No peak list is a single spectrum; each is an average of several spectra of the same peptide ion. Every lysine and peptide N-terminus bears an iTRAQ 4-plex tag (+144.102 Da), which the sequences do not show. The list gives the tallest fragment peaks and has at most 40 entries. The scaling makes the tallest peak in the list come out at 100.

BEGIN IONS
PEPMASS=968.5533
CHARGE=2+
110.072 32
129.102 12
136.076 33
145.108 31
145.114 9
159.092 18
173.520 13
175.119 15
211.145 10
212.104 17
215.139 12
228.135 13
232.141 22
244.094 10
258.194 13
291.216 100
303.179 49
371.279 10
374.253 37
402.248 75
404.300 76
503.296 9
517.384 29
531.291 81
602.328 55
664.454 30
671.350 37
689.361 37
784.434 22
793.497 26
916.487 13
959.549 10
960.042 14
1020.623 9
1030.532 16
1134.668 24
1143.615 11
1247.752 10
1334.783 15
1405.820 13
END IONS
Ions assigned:
* 145.108 = whole tag
* 228.135 = int. IN
* 232.141 = b1
* 291.216 = y1
* 303.179 = b2
* 374.253 = a3
* 402.248 = b3
* 404.300 = y2
* 503.296 = a4
* 517.384 = y3
* 531.291 = b4
* 602.328 = b5
* 664.454 = y4
* 671.350 = b6-H2O
* 689.361 = b6
* 784.434 = b7-H2O
* 793.497 = y5
* 916.487 = b8
* 959.549 = precursor-H2O(2+)
* 960.042 = precursor-NH3(2+)
* 1020.623 = y7
* 1030.532 = b9
* 1134.668 = y8
* 1143.615 = b10
* 1247.752 = y9
* 1334.783 = y10
* 1405.820 = y11
Candidate: SAVEASINNIEFILK
Conf.: 99%
Also possible: none in contention
Mods: only the fixed ones
Chemical formula: C82[13C]6H146N20[15N]2O26
Calculated mass: 1935.0921 Da
Backbone bonds with an ion: 14 of 14
Source protein: Falcilysin (FLN, Q76NL8)
Location: 501-515

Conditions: This one is from Plasmodium falciparum. Fragmentation: HCD.